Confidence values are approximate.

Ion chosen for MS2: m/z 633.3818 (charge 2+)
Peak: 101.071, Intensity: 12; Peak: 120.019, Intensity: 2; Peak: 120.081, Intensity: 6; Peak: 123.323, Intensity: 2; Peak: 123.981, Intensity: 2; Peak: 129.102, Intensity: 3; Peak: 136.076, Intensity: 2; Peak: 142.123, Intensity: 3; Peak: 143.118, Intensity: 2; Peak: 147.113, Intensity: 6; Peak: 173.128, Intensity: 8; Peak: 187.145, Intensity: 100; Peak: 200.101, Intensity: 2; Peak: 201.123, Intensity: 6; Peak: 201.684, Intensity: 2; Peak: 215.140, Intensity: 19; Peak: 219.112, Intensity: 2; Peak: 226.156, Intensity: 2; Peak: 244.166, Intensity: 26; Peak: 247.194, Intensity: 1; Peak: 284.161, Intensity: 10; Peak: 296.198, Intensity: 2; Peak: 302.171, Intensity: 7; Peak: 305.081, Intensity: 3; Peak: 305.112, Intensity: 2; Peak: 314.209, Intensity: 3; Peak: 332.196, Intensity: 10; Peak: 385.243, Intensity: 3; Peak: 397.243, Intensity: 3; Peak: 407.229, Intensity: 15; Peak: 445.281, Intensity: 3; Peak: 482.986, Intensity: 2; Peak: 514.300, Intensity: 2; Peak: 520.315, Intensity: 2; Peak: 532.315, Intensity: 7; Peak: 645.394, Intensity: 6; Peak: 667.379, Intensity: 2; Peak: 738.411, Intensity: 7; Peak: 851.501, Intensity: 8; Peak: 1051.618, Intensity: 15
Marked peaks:
y1: 147.11
y2: 244.17
y3: 407.23
y4: 520.32
y5: 667.38
y6: 738.41
y7: 851.50
y9: 1051.62
b2: 215.14
b3: 302.17
y1-H2O: 129.10
y2-H2O: 226.16
b3-H2O: 284.16
b4-H2O: 397.24
a2: 187.15
internal IS-CO: 173.13
internal IS: 201.12
internal AF: 219.11
internal ISL-H2O: 296.20
internal ISL: 314.21
internal IAF: 332.20
internal SLIA: 385.24
internal LIAF: 445.28
immonium F: 120.08
immonium Y: 136.08
Top hit: TISLIAFIYPK [0.99]
Theoretical neutral mass: 1264.7431 Da | Explained intensity: 85% | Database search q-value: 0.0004 | Protein match: ABM domain-containing protein (SMACR_08212, A0A8S8ZF44) | Location: 2-12 | Neutral mass: 1264.749 Da

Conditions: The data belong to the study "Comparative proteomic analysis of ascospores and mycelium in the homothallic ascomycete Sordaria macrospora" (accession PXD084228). The sample is from Sordaria macrospora. Recorded for this sample: genotype: wild type; medium: SWG medium. Protease: trypsin. Run on Q Exactive HF, fragmented with HCD.